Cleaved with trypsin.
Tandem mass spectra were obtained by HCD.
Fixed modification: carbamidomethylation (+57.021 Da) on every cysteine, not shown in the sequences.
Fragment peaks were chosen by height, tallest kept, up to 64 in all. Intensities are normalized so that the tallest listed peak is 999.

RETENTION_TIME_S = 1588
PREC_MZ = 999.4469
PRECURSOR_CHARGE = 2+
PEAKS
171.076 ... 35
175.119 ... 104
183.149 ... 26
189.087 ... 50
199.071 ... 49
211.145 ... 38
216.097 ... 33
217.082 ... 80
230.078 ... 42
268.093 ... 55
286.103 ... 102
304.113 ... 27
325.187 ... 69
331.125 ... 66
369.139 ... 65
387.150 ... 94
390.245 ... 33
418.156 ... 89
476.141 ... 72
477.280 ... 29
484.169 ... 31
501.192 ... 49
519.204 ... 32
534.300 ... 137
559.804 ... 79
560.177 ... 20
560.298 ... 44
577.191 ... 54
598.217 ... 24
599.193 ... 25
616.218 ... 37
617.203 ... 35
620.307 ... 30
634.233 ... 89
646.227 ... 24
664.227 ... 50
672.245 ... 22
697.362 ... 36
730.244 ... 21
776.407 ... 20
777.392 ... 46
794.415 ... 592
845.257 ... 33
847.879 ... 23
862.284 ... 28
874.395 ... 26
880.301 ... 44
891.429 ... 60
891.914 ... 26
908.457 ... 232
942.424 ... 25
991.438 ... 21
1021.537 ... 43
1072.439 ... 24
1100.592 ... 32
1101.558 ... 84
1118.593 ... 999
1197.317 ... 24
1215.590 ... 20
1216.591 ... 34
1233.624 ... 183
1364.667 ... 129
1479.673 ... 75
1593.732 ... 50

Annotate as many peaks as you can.
175.119 = y1+; 390.245 = y3+; 477.280 = y4+; 534.300 = y5+; 697.362 = y6+; 794.415 = y7+; 908.457 = y8+; 1021.537 = y9+; 1118.593 = y10+; 559.804 = y10++; 1233.624 = y11+; 1364.667 = y12+; 1479.673 = y13+; 1593.732 = y14+; 217.082 = b2+; 304.113 = b3+; 519.204 = b5+; 634.233 = b6+; 880.301 = b8+; 776.407 = y7-H2O+; 777.392 = y7-NH3+; 891.429 = y8-NH3+; 1100.592 = y10-H2O+; 1101.558 = y10-NH3+; 1216.591 = y11-NH3+; 199.071 = b2-H2O+; 286.103 = b3-H2O+; 387.150 = b4-H2O+; 501.192 = b5-H2O+; 616.218 = b6-H2O+; 617.203 = b6-NH3+; 862.284 = b8-H2O+; 189.087 = a2+; 183.149 = internal PL-CO; 211.145 = internal PL; 216.097 = internal TN; 230.078 = internal ND; 325.187 = internal PLN; 331.125 = internal TND; 418.156 = internal STND; 476.141 = internal NDMD; 620.307 = internal PYGSSK

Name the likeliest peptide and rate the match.
1. DTSTNDMDPLNPYGSSKR (prob. 0.99)

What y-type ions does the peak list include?
y1, y3, y4, y5, y6, y7, y8, y9, y10, y11, y12, y13 and y14.

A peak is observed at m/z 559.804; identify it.
m/z 559.804 = y10++; the last 10 residues (PLNPYGSSKR), charge 2+.

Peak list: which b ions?
b2, b3, b5, b6 and b8.